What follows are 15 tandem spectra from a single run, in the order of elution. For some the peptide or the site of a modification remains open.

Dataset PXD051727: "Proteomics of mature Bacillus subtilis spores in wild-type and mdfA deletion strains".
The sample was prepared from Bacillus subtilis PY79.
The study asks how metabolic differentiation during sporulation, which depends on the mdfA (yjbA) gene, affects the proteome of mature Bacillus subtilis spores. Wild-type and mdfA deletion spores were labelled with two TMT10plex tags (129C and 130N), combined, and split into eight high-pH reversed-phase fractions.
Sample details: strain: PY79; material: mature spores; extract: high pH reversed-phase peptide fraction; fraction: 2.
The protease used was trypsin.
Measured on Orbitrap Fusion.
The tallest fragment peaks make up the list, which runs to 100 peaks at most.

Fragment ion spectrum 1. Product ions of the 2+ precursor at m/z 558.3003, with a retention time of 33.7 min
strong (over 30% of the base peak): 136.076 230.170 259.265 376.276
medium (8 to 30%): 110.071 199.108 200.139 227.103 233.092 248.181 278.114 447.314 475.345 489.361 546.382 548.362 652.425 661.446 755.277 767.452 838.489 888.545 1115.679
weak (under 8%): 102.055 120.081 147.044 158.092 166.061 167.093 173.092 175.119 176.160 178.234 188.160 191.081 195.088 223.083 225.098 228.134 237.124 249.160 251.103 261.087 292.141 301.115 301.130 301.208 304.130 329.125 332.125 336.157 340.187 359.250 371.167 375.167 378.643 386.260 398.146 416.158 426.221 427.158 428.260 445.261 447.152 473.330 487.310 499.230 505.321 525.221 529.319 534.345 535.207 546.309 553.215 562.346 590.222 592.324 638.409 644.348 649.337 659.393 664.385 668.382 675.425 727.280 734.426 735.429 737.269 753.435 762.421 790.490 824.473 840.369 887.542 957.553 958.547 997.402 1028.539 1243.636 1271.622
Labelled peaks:
Y immonium	136.076
tag ion	230.170
b2-NH3	261.087
b2	278.114
int(NAD)	301.115
b3-NH3	332.125
y1-NH3	359.250
y1	376.276
b4-NH3	447.152
y2	489.361
y3	652.425
y4	767.452
y5	838.489
Proposed peptide: YNADYIK[+229.1629]
Certainty: 0.99
Modified residues: a TMT 6/10/11-plex tag on K7; Calculated monoisotopic mass: 1114.5862 Da; Precursor error: -0.1 ppm; Intensity explained: 34%; Source protein: Putative NAD(P)H nitroreductase YfkO (yfkO, O34475); Organism: Bacillus subtilis

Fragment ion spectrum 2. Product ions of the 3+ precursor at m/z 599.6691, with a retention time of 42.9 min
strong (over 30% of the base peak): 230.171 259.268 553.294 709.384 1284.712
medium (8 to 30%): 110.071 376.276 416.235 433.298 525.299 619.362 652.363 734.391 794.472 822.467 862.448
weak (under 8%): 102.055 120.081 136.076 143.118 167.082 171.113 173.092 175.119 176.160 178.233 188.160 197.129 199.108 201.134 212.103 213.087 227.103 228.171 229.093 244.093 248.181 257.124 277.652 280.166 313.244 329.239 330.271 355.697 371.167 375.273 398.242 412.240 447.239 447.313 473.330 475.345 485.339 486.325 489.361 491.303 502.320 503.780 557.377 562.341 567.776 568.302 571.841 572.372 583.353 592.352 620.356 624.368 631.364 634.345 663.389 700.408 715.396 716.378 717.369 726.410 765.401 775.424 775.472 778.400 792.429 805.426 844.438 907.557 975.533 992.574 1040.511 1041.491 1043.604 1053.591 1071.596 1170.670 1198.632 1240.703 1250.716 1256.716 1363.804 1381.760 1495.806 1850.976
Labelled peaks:
E immonium	102.055
H immonium	110.071
int(GL-CO)	143.118
int(GL)	171.113
tag ion	230.171
int(GAN[+0.9840])	244.093
y1	376.276
b2	416.235
y2	433.298
a3	525.299
b3	553.294
y3	562.341
y4	619.362
a4	624.368
b4	652.363
b5	709.384
y5-H2O	716.378
y5-NH3	717.369
y5	734.391
a6	794.472
y6	805.426
b6	822.467
y7-H2O	844.438
y7	862.448
y8	975.533
b8	992.574
y9-NH3	1071.596
y12	1381.760
Proposed peptide: [+229.1629]-GEHVGLIGAN[+0.9840]GEGK[+229.1629]
Certainty: 0.99
Modified residues: a TMT 6/10/11-plex tag on the N-terminus, deamidation on N10 and a TMT 6/10/11-plex tag on K14; Calculated monoisotopic mass: 1795.9834 Da; Precursor error: +1.1 ppm; Intensity explained: 61%; Source protein: Uncharacterized ABC transporter ATP-binding protein YfmM (yfmM, O34512); Organism: Bacillus subtilis

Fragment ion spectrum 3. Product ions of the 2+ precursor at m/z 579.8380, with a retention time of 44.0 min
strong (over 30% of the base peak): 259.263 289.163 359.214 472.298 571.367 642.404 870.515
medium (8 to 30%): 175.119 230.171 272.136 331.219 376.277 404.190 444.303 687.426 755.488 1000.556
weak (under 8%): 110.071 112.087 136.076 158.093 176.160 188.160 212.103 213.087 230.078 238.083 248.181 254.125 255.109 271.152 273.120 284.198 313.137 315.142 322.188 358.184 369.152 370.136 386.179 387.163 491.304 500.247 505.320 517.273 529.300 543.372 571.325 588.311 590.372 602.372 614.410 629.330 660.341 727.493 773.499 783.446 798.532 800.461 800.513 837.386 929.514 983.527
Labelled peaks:
R-NH3 immonium	112.087
y1-NH3	158.093
y1	175.119
int(N[+0.9840]N)	230.078
tag ion	230.171
y2-H2O	271.152
y2-NH3	272.136
int(LVA)	284.198
y2	289.163
a1	331.219
b1	359.214
y3-H2O	386.179
y3-NH3	387.163
y3	404.190
a2	444.303
b2	472.298
y4-NH3	500.247
y4	517.273
a3	543.372
precursor-NH3(2+)	571.325
b3	571.367
y5	588.311
a4	614.410
b4	642.404
a5	727.493
b5	755.488
y7	800.461
b6	870.515
Proposed peptide: [+229.1629]-ELVAIN[+0.9840]NR
Certainty: 0.99
Modified residues: a TMT 6/10/11-plex tag on the N-terminus and deamidation on N6; Calculated monoisotopic mass: 1157.6607 Da; Precursor error: +0.6 ppm; Intensity explained: 68%; Source protein: Stage V sporulation protein AF (spoVAF, P31845); Organism: Bacillus subtilis

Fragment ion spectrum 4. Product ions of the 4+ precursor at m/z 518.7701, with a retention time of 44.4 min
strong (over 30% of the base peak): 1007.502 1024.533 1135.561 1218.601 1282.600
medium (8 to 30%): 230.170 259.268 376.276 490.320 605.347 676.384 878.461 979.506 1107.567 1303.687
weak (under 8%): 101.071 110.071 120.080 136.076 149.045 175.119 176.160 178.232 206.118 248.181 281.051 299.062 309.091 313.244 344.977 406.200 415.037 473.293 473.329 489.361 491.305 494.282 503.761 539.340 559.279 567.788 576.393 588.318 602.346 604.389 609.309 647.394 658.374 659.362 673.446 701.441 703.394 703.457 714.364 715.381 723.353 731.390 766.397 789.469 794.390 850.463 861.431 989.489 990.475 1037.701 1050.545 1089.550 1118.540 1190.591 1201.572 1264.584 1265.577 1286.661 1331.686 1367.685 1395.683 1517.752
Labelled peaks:
Q immonium	101.071
F immonium	120.080
tag ion	230.170
y1	376.276
y2-NH3	473.293
y2	490.320
b7-H2O(2+)	559.279
y3-NH3	588.318
b3	602.346
y3	605.347
y4-H2O	658.374
y4-NH3	659.362
y4	676.384
a4	703.394
b4-NH3	714.364
b4	731.390
y5	789.469
a5	850.463
b5-NH3	861.431
b5	878.461
a6	979.506
b6-H2O	989.489
b6-NH3	990.475
b6	1007.502
a7	1107.567
b7-NH3	1118.540
b7	1135.561
b8-CH4SO	1218.601
b8-H2O	1264.584
b8-NH3	1265.577
b8	1282.600
b9-CH4SO	1331.686
a9	1367.685
b9	1395.683
b11-CH4SO	1517.752
Proposed peptide: [+229.1629]-TRDEFEQM[+15.9949]IADNK[+229.1629] at M+1
Certainty: 0.99
Modified residues: a TMT 6/10/11-plex tag on the N-terminus, oxidation on M8 and a TMT 6/10/11-plex tag on K13; Calculated monoisotopic mass: 2070.0457 Da; Intensity explained: 70%; Source protein: Guanylate kinase (gmk, O34328); Organism: Bacillus subtilis

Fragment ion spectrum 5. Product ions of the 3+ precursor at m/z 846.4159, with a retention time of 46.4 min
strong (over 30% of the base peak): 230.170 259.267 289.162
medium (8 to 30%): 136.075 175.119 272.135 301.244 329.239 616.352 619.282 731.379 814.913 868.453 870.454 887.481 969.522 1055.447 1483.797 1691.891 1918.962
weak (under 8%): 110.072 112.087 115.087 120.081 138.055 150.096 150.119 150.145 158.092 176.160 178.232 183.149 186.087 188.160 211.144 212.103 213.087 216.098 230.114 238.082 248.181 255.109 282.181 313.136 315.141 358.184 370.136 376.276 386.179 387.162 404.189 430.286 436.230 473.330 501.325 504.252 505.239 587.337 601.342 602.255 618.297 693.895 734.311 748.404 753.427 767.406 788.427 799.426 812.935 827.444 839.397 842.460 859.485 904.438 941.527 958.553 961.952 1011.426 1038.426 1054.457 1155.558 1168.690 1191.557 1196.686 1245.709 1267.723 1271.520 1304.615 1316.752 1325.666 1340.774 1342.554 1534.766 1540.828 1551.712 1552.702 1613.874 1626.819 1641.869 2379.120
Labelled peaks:
R-NH3 immonium	112.087
Y immonium	136.075
y1-NH3	158.092
y1	175.119
int(PL-CO)	183.149
int(PL)	211.144
int(NT)	216.098
tag ion	230.170
y2-NH3	272.135
int(PLA)	282.181
y2	289.162
a1	301.244
b1	329.239
y3-H2O	386.179
y3-NH3	387.162
y3	404.189
b2	430.286
a3	473.330
b3	501.325
y4	505.239
y5-NH3	602.255
b4	616.352
y5	619.282
b5	731.379
a6	859.485
b6-NH3	870.454
b6	887.481
b7-NH3	969.522
y9	1054.457
a9	1168.690
b9	1196.686
b10	1267.723
b12	1483.797
b13	1540.828
y14	1551.712
a14	1613.874
b14	1641.869
b16	1918.962
Proposed peptide: [+229.1629]-VTADDRVPLATDGTYNNTN[+0.9840]NR
Certainty: 0.99
Modified residues: a TMT 6/10/11-plex tag on the N-terminus and deamidation on N19; Calculated monoisotopic mass: 2536.2357 Da; Precursor error: -3.9 ppm; Intensity explained: 54%; Source protein: Sporulation cortex protein CoxA (coxA, P94446); Organism: Bacillus subtilis

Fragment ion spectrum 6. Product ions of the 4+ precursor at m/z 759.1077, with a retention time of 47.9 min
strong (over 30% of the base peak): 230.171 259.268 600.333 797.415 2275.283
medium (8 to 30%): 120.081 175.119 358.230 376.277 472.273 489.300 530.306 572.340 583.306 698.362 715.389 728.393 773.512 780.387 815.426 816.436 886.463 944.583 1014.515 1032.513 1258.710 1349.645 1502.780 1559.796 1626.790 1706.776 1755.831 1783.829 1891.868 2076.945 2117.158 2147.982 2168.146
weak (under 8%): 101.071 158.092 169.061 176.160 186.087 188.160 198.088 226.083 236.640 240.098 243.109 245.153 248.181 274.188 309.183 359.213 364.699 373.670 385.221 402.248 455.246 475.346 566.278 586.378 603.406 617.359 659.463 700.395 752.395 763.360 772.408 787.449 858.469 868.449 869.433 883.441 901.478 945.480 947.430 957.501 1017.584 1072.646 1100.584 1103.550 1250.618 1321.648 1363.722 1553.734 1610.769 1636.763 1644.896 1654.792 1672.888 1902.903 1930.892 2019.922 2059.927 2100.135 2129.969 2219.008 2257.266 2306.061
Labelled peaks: none
Proposed peptide: no peptide assigned

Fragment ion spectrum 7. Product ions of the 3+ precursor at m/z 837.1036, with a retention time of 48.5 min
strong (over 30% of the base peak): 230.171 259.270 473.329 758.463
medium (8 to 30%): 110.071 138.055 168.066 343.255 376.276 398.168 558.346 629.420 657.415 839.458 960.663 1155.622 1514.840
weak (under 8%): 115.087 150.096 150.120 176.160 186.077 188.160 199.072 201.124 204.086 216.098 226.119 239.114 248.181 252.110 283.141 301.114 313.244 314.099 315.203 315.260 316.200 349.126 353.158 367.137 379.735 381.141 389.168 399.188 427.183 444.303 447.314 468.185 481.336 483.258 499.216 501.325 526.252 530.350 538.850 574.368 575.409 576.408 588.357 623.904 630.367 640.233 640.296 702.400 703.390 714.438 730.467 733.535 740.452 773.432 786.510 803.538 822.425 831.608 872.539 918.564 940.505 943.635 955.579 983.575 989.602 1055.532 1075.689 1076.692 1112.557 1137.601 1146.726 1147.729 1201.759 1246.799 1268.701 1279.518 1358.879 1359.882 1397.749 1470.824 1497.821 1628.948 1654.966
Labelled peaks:
H immonium	110.071
int(VT)	201.124
int(TGG)	216.098
int(PQ)	226.119
tag ion	230.171
int(TH)	239.114
int(HN)	252.110
int(PQG)	283.141
int(QGD)	301.114
a1	315.260
b1	343.255
int(THN)	353.158
int(HND)	367.137
y1	376.276
int(PQGD)	398.168
b2	444.303
int(N[+0.9840]THN)	468.185
y2	473.329
b3	501.325
a4	530.350
b4	558.346
y3	588.357
a5	629.420
int(PQGDLE)	640.296
b5	657.415
y4	702.400
a6	730.467
b6-H2O	740.452
b6	758.463
y5-NH3	822.425
y5	839.458
y6	940.505
a8	955.579
b8	983.575
y7	1055.532
y8	1112.557
b10	1155.622
b11	1268.701
b12	1397.749
Proposed peptide: [+229.1629]-LTGGVTPQGDLEGN[+0.9840]THNDPK[+229.1629]
Certainty: 0.99
Modified residues: a TMT 6/10/11-plex tag on the N-terminus, deamidation on N14 and a TMT 6/10/11-plex tag on K20; Calculated monoisotopic mass: 2508.2862 Da; Precursor error: +1.1 ppm; Intensity explained: 58%; Source protein: Small, acid-soluble spore protein L (sspL, Q7WY66); Organism: Bacillus subtilis

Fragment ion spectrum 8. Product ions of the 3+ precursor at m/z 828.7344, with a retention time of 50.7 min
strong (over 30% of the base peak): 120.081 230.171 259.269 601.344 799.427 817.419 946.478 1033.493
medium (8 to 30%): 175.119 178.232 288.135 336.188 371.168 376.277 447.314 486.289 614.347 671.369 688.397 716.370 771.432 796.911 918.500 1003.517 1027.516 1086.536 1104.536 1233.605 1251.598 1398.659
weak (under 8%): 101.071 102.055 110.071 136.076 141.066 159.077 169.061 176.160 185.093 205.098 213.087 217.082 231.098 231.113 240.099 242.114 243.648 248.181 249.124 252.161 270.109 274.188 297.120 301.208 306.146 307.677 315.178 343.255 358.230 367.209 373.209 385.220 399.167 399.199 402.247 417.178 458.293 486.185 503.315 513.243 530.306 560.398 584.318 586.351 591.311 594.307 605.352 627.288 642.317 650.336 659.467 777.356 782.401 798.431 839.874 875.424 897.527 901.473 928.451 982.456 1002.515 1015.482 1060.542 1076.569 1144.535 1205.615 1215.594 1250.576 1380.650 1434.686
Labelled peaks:
Q immonium	101.071
E immonium	102.055
F immonium	120.081
int(GT-H2O)	141.066
int(GT)	159.077
y1	175.119
int(FG)	205.098
int(TE-H2O)	213.087
int(SE)	217.082
tag ion	230.171
int(TE)	231.098
y2	274.188
int(FGT-H2O)	288.135
b1	301.208
int(FGT)	306.146
b2	358.230
int(GQQG)	371.168
y3-NH3	385.220
y3	402.247
a3	458.293
b3	486.289
y4	530.306
y5-NH3	584.318
a4	586.351
y5	601.344
b4	614.347
b5	671.369
y6	716.370
a6	771.432
b6-NH3	782.401
b6	799.427
y7	817.419
y8-H2O	928.451
b8	1003.517
y9-H2O	1015.482
y9	1033.493
y10	1104.536
a10	1205.615
b10-H2O	1215.594
b10	1233.605
y11	1251.598
b12-NH3	1434.686
Proposed peptide: [+229.1629]-AGQQGQFGTEFASETDAQQVR
Certainty: 0.99
Modified residues: a TMT 6/10/11-plex tag on the N-terminus; Calculated monoisotopic mass: 2483.1880 Da; Precursor error: -2.7 ppm; Intensity explained: 58%; Source protein: Small, acid-soluble spore protein gamma-type (sspE, P07784); Organism: Bacillus subtilis; Cleavage: one end was not made by the enzyme

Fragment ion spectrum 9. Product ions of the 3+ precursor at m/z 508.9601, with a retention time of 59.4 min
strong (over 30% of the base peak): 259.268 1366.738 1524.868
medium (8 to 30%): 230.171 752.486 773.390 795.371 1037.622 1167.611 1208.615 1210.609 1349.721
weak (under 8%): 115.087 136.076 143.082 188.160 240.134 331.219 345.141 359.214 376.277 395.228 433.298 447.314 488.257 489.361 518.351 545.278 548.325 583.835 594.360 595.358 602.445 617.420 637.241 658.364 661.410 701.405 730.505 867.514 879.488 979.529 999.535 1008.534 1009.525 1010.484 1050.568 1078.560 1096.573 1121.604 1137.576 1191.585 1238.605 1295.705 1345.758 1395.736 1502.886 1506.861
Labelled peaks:
tag ion	230.171
a1	331.219
b1	359.214
y1	376.277
y2	447.314
b2	488.257
y3	518.351
b3	545.278
y9(2+)	583.835
y4	617.420
b4	658.364
y5	730.505
b5	795.371
y6	867.514
y8	1037.622
a8	1050.568
b8	1078.560
precursor	1524.868
Proposed peptide: [+229.1629]-EEGLDIVAAK[+229.1629] with a sodium ion in place of a proton (+21.982 Da); the site is not settled
Certainty: 0.40

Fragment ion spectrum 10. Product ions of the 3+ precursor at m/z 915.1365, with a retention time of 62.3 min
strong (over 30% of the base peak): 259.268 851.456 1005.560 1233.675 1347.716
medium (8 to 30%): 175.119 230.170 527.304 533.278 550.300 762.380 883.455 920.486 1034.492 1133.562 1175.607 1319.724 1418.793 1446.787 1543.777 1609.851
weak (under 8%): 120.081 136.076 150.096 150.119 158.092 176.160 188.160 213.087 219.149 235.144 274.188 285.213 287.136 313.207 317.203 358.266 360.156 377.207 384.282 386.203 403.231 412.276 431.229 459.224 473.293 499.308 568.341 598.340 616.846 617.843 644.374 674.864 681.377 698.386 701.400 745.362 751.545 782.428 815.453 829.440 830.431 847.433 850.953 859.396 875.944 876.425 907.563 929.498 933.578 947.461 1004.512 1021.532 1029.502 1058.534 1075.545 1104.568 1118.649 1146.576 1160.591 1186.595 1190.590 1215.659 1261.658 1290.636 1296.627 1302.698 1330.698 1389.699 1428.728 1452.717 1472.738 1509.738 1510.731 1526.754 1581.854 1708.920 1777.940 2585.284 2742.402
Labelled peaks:
F immonium	120.081
Y immonium	136.076
y1-NH3	158.092
y1	175.119
int(PD)	213.087
tag ion	230.170
y2-NH3	287.136
b1	317.203
int(PDF)	360.156
y3-NH3	386.203
y3	403.231
int(PDFV)	459.224
int(DK[+229.1629])	473.293
b3	533.278
y4	550.300
int(DK[+229.1629]N[+0.9840]I)	701.400
y6	762.380
y7-NH3	859.396
y7	876.425
y8	947.461
b5	1005.560
y9	1034.492
b6	1118.649
y10	1133.562
b7-H2O	1215.659
b7	1233.675
y11	1296.627
a8	1319.724
b8-NH3	1330.698
b8	1347.716
a9	1418.793
b9	1446.787
y13	1509.738
y13+i	1510.731
a10	1581.854
b10	1609.851
b11	1708.920
b12-H2O	1777.940
precursor	2742.402
Proposed peptide: [+229.1629]-STDK[+229.1629]N[+0.9840]IDNVYVSANPDFVER at M+1
Certainty: 0.90
Modified residues: a TMT 6/10/11-plex tag on the N-terminus, a TMT 6/10/11-plex tag on K4 and deamidation on N5; Calculated monoisotopic mass: 2741.3914 Da; Intensity explained: 51%; Source protein: Probable spore germination lipoprotein YhcN (yhcN, P54598); Organism: Bacillus subtilis

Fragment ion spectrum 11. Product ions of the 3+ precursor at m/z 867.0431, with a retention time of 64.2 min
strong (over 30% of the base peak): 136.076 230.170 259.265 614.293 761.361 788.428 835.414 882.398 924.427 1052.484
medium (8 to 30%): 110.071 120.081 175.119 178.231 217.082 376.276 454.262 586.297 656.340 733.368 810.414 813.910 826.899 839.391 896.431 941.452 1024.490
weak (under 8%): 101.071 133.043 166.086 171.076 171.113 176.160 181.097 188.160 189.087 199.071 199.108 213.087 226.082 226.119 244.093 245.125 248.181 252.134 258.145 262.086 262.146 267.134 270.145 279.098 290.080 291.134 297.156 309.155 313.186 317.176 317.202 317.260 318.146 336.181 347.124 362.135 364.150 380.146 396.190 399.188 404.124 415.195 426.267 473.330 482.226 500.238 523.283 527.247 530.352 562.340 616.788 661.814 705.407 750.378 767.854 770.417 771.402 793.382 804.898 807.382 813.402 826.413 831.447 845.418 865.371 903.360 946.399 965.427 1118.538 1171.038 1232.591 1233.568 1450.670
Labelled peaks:
H immonium	110.071
F immonium	120.081
C(cam) immonium	133.043
Y immonium	136.076
y1	166.086
tag ion	230.170
int(PTA-H2O)	252.134
y2	267.134
int(PTA)	270.145
b1	317.202
y3-NH3	364.150
int(EPTA)	399.188
int(C[+57.0215]EN)	404.124
a2	426.267
b2	454.262
int(PTAET)	500.238
a3	586.297
b3	614.293
a4	733.368
b4	761.361
b11-H2O(2+)	767.854
a5	896.431
b5	924.427
b8-H2O	1233.568
Proposed peptide: [+229.1629]-SHC[+57.0215]FYEPTAETC[+57.0215]ENVYNTF at M+1
Certainty: 0.95
Modified residues: a TMT 6/10/11-plex tag on the N-terminus, carbamidomethylation on C3 and carbamidomethylation on C12; Calculated monoisotopic mass: 2597.1042 Da; Intensity explained: 31%; Source protein: Cell wall hydrolase (cwlJ, A0A0D1IP12); Organism: Bacillus subtilis

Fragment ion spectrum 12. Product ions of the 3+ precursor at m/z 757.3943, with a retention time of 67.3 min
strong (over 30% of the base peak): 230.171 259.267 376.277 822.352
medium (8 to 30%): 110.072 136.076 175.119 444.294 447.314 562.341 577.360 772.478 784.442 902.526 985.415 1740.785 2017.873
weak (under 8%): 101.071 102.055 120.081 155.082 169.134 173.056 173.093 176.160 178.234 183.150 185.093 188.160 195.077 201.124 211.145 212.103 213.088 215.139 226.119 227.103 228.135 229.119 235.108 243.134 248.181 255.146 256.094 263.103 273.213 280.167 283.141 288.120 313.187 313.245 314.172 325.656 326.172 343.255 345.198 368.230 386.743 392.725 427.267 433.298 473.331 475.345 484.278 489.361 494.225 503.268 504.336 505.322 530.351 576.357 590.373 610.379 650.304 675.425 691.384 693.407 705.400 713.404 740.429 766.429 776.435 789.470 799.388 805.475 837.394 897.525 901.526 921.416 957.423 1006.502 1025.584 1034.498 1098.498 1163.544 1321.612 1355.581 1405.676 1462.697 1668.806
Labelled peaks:
E immonium	102.055
Y immonium	136.076
tag ion	230.171
int(ETG)	288.120
int(PLN[+0.9840])	326.172
b1	345.198
y1	376.277
y5(2+)	386.743
y2	447.314
b3	503.268
y3	562.341
b4	650.304
y4	675.425
y5	772.478
b6	822.352
b7-CH4SO	921.416
a7	957.423
b7	985.415
b8-CH4SO	1034.498
b8	1098.498
b9-CH4SO	1163.544
b11-CH4SO	1321.612
Proposed peptide: [+229.1629]-DTGM[+15.9949]GDYIETGIPLN[+0.9840]AK[+229.1629]
Certainty: 0.99
Modified residues: a TMT 6/10/11-plex tag on the N-terminus, oxidation on M4, deamidation on N15 and a TMT 6/10/11-plex tag on K17; Calculated monoisotopic mass: 2269.1554 Da; Precursor error: +2.5 ppm; Intensity explained: 39%; Source protein: Cyclic di-AMP synthase CdaA (cdaA, Q45589); Organism: Bacillus subtilis

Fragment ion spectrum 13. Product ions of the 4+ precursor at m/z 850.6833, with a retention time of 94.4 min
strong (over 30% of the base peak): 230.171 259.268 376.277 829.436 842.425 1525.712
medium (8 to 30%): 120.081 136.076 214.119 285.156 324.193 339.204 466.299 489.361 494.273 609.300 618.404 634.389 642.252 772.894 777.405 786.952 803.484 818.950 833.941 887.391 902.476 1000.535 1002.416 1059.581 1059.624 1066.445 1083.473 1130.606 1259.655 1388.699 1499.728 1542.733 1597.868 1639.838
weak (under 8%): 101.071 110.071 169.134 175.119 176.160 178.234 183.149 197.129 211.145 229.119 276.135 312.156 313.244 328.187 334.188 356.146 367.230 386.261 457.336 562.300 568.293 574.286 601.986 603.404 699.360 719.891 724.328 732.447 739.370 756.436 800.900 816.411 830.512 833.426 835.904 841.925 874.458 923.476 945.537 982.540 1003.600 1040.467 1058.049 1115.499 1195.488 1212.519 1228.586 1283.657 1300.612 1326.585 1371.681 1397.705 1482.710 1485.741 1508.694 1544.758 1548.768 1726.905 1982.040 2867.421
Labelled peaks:
Q immonium	101.071
H immonium	110.071
F immonium	120.081
Y immonium	136.076
y1	175.119
tag ion	230.171
int(PVD)	312.156
int(PLQ)	339.204
int(EEP)	356.146
b1	367.230
b2	466.299
y4	494.273
y5	609.300
b4	634.389
y6	724.328
b6	830.512
y7	887.391
b7	945.537
y8	1002.416
b8	1059.581
y9	1115.499
y10	1228.586
b10	1259.655
b11-NH3	1371.681
b11	1388.699
b14	1726.905
Proposed peptide: [+229.1629]-HVPAPVDNAEEPLQFQVALLDYN[+0.9840]DYVGR
Certainty: 0.99
Modified residues: a TMT 6/10/11-plex tag on the N-terminus and deamidation on N23; Calculated monoisotopic mass: 3398.6986 Da; Precursor error: +1.6 ppm; Intensity explained: 24%; Source protein: Large ribosomal subunit assembly factor BipA (bipA, O07631); Organism: Bacillus subtilis

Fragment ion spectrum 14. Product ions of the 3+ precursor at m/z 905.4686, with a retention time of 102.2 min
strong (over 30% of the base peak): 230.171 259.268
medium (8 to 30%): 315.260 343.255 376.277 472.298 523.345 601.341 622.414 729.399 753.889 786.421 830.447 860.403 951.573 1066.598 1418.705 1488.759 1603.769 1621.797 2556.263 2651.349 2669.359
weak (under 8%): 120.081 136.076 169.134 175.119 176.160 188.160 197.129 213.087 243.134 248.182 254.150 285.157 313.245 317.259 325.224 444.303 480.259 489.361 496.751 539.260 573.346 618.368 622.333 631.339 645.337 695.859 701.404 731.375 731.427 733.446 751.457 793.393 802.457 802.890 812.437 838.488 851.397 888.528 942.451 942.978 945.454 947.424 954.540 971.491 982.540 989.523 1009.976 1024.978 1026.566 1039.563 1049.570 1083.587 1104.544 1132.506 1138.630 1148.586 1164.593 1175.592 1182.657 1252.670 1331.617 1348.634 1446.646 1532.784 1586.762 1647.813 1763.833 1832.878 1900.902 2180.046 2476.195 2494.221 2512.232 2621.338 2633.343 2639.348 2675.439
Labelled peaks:
F immonium	120.081
tag ion	230.171
int(PVG)	254.150
a1	315.260
b1	343.255
y1	376.277
a2	444.303
b2	472.298
y2	523.345
a3	573.346
b3	601.341
y3	622.414
a4	701.404
b4	729.399
y4-H2O	733.446
y4	751.457
a5	802.457
b5-H2O	812.437
b5	830.447
y5	838.488
y15(2+)	942.978
y6	951.573
b7	1026.566
y7-NH3	1049.570
y7	1066.598
b8	1083.587
y8-NH3	1164.593
b9	1182.657
y9	1252.670
b14	1763.833
Proposed peptide: [+229.1629]-IEEQTPVGVLEADDLSEVFK[+229.1629], carrying a calcium ion in place of two protons (+37.947 Da) at an undetermined site
Certainty: 0.90
Source protein: Spore coat protein B (cotB, P07789); Organism: Bacillus subtilis

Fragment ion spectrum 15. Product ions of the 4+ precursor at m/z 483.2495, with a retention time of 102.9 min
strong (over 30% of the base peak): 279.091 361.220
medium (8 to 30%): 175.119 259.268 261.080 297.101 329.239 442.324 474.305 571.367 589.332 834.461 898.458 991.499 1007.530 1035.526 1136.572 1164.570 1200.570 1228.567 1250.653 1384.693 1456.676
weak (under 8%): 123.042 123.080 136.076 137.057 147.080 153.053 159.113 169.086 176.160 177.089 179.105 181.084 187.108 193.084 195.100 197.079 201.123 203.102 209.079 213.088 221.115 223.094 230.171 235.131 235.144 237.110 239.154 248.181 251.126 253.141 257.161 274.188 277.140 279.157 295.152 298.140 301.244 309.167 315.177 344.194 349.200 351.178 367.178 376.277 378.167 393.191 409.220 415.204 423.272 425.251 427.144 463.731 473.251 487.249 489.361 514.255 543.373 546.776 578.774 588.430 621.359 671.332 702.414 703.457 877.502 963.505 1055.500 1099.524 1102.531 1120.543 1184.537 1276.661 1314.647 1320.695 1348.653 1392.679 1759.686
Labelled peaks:
y1	175.119
tag ion	230.171
y2-NH3	257.161
y2	274.188
a1	301.244
b1	329.239
y3-NH3	344.194
y3	361.220
b2	442.324
y4	474.305
a3	543.373
b3	571.367
y5	589.332
y6	702.414
b7-CH4SO	1035.526
b7	1099.524
b8-CH4SO	1164.570
a8	1200.570
b8	1228.567
b10-CH4SO	1392.679
b10	1456.676
Proposed peptide: [+229.1629]-VLEM[+15.9949]TIEELDLSVR plus a calcium ion in place of two protons (+37.947 Da), site not determined
Certainty: 0.90
Source protein: DNA-directed RNA polymerase subunit alpha (rpoA, P20429); Organism: Bacillus subtilis